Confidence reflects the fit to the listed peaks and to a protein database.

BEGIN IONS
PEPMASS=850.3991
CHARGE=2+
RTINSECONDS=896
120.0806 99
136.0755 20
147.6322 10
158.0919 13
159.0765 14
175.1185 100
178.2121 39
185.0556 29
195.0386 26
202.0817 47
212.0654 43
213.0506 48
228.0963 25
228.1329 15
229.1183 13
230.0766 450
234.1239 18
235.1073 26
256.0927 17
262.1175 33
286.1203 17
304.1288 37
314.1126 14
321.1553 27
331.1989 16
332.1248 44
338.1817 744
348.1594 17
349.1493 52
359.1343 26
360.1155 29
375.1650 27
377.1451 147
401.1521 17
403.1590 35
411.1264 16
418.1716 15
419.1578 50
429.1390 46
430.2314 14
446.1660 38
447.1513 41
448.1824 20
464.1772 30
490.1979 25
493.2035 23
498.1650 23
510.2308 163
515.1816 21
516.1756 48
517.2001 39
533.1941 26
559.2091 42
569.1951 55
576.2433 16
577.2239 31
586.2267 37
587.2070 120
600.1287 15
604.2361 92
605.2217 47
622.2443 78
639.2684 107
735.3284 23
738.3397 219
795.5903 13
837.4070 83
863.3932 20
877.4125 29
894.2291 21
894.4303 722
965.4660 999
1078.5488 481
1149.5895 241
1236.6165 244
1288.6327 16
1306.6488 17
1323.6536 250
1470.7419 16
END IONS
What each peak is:
175.1185	y1 +R
338.1817	y2 +Y
510.2308	y4 +GD
639.2684	y5 +E
738.3397	y6 +V
837.4070	y7 +V
894.4303	y8 +G
965.4660	y9 +A
1078.5488	y10 +I
1149.5895	y11 +A
1236.6165	y12 +S
1323.6536	y13 +S
230.0766	b2 +DN
377.1451	b3 +F
464.1772	b4 +S
622.2443	b6 +SA
735.3284	b7 +I
863.3932	b9 +AG
158.0919	y1-NH3
321.1553	y2-NH3
493.2035	y4-NH3
212.0654	b2-H2O
213.0506	b2-NH3
359.1343	b3-H2O
360.1155	b3-NH3
446.1660	b4-H2O
447.1513	b4-NH3
533.1941	b5-H2O
604.2361	b6-H2O
605.2217	b6-NH3
202.0817	a2
349.1493	a3
159.0765	int. SA
228.1329	int. AGV
229.1183	int. VE
234.1239	int. NF-CO
235.1073	int. FS
262.1175	int. NF
120.0806	imm(F)
136.0755	imm(Y)
Leading candidate: DNFSSAIAGVVEGDYR, probability 0.99
PTMs: none
Monoisotopic mass: 1698.7849 Da
Mass error: -0.8 ppm
Bond coverage: 13 of 15
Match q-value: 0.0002
Neutral mass: 1698.784 Da
Stretches of unproven order: D1-N2, G13-D14

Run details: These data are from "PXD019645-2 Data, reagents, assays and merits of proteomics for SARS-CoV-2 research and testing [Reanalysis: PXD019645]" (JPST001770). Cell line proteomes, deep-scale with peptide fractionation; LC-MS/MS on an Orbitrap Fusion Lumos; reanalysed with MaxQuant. The digest was prepared with trypsin. Spectra from Orbitrap Fusion Lumos.